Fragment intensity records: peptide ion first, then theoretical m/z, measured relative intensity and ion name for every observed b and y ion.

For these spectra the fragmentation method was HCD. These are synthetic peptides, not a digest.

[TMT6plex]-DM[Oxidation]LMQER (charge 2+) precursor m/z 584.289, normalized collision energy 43
175.1190 100 y1
304.1616 9 y2
345.1971 67 b1
432.2201 8 y3
492.2325 14 b2
563.2606 10 y4
605.3166 16 b3
676.3447 13 y5
736.3571 5 b4
823.3801 2 y6
864.4156 2 b5

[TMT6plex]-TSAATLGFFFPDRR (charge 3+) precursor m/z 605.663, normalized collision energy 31
166.1137 100 y2 2+
175.1190 8 y1
272.1535 3 y4 2+
331.2179 5 b1
345.6877 3 y5 2+
419.2219 3 y6 2+
489.2870 2 b3
492.7561 2 y7 2+
521.2668 2 y8 2+
543.2997 5 y4
560.3242 5 b4
661.3718 11 b5
690.3682 2 y5
742.8859 3 y13 2+
774.4559 5 b6
820.9354 6 b13 2+
831.4774 16 b7
837.4366 2 y6
978.5458 8 b8
1125.6141 5 b9
1272.6826 2 b10
1484.7623 16 y13

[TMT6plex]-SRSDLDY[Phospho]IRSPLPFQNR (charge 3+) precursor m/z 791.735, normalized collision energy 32
175.1190 39 y1
289.1619 7 y2
317.2022 8 b1
338.1848 20 b4 2+
417.2205 4 y3
452.2403 22 b6 2+
557.8094 10 y9 2+
573.7551 7 b7 2+
614.3515 8 y10 2+
661.3416 29 y5
675.3623 48 b4
708.3477 27 b9 2+
735.8663 100 y11 2+
793.3798 6 y12 2+
849.9218 63 y13 2+
856.9321 20 b12 2+
871.4785 33 y7
903.4733 37 b6
950.9513 9 y15 2+
958.5105 21 y8
1100.0435 12 b16 2+

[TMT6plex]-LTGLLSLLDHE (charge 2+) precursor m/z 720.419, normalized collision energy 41
285.1194 91 y2
343.2543 35 b1
400.1463 28 y3
444.3019 20 b2
501.3234 51 b3
513.2303 8 y4
614.4075 100 b4
626.3144 3 y5
646.8924 3 b10 2+
713.3464 4 y6
727.4915 63 b5
814.5236 75 b6
826.4305 1 y7
927.6076 16 b7
1040.6917 7 b8
1155.7186 20 b9

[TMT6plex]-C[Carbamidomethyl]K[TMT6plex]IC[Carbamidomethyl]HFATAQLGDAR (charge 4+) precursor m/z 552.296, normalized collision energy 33
175.1190 9 y1
246.1561 69 y2
361.1830 2 y3
374.2330 3 b2 2+
386.5490 33 b5 3+
418.2045 27 y4
430.7751 11 b3 2+
435.5718 29 b6 3+
459.2508 31 b7 3+
492.9334 13 b8 3+
510.7904 53 b4 2+
516.6124 10 b9 3+
531.2885 36 y5
559.2986 14 b10 3+
579.3198 100 b5 2+
652.8540 14 b6 2+
654.3428 4 b13 3+
659.3471 23 y6
688.3726 17 b7 2+
730.3842 24 y7
738.8964 8 b8 2+
774.4150 9 b9 2+
831.4319 24 y8
838.4443 9 b10 2+
902.4690 15 y9

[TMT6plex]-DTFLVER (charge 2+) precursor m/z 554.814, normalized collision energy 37
175.1190 98 y1
304.1616 7 y2
345.1971 25 b1
403.2299 7 y3
446.2448 19 b2
516.3140 6 y4
593.3132 74 b3
663.3824 10 y5
706.3973 100 b4
764.4301 54 y6
805.4657 41 b5
934.5083 25 b6

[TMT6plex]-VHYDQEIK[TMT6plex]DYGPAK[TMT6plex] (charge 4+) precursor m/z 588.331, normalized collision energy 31
233.6524 13 b2 2+
272.6864 57 y3 2+
301.1972 18 y4 2+
315.1841 8 b3 2+
329.2386 11 b1
372.6975 87 b4 2+
376.2757 31 y1
382.7289 2 y5 2+
436.7268 51 b5 2+
447.3128 38 y2
466.2975 58 b2
491.2818 33 b8 3+
501.2481 81 b6 2+
529.6241 100 b9 3+
536.3117 1 y10 3+
544.3656 73 y3
557.7902 13 b7 2+
574.6540 30 y11 3+
583.9786 14 b10 3+
601.3871 95 y4
602.9857 31 b11 3+
618.8713 71 y7 2+
629.0084 1 y12 3+
629.3608 10 b3
635.3367 4 b12 3+
675.4133 58 y8 2+
736.4191 6 b8 2+
739.9346 37 y9 2+
744.3878 27 b4
764.4504 25 y5
793.9326 32 b9 2+
803.9639 31 y10 2+
861.4774 31 y11 2+
872.4464 5 b5
875.4642 21 b10 2+
879.4774 20 y6
903.9750 43 b11 2+
943.0090 5 y12 2+
1001.4890 12 b6
1114.5730 1 b7

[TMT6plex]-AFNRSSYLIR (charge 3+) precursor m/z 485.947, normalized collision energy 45
175.1190 100 y1
288.2030 18 y2
301.2073 58 b1
359.7135 7 b4 2+
401.2871 19 y3
403.2296 3 b5 2+
446.7455 18 b6 2+
447.7614 3 y7 2+
448.2757 34 b2
528.2772 10 b7 2+
562.3187 19 b3
564.3504 15 y4
578.3171 2 y9 2+
584.8193 3 b8 2+
641.3613 2 b9 2+
651.3824 20 y5
738.4145 22 y6
892.4838 3 b6
1055.5471 3 b7